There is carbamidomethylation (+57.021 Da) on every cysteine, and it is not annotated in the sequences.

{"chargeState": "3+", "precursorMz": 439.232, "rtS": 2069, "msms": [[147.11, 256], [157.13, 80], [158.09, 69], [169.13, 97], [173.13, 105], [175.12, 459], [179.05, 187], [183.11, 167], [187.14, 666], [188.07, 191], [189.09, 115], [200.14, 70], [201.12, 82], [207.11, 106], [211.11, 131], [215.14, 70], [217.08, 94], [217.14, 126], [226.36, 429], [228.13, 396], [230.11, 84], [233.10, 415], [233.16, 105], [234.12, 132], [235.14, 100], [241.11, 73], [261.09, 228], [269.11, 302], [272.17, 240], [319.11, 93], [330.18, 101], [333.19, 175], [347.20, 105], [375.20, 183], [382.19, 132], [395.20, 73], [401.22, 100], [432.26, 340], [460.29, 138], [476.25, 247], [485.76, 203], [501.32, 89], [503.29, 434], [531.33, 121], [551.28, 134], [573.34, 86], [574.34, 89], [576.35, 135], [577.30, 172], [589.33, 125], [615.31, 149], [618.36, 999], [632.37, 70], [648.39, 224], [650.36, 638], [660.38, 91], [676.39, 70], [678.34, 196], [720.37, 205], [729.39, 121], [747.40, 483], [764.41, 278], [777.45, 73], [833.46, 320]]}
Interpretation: TIMHLMINNTK
How sure: 99%
PTMs: none
Bond coverage: 7 of 10
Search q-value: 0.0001
Residues whose order the peaks leave open: T1-I2, N8-T10
Peak annotations:
mz,ion
187.14,a2
833.46,y7
147.11,y1
476.25,y4
720.37,y6
485.76,y8^2+
551.28,y9^2+
589.33,y5
230.11,y4-17^2+
215.14,b2
Probable co-eluting peptide: LNFAVASR, 2+, precursor 439.25. Ions: y1 175.12, b2 228.13, y3 333.19, y4 432.26, y5 503.29, y6 650.36, y7 764.41

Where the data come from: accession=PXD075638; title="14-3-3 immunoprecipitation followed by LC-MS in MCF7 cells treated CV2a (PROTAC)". Organism(s): Homo sapiens. Sample conditions: strain: MCF7; material: cells; extract: pan-14-3-3 immunoprecipitation. The proteins underwent trypsin digestion. Spectra were acquired by HCD fragmentation; the instrument was Orbitrap Exploris 480.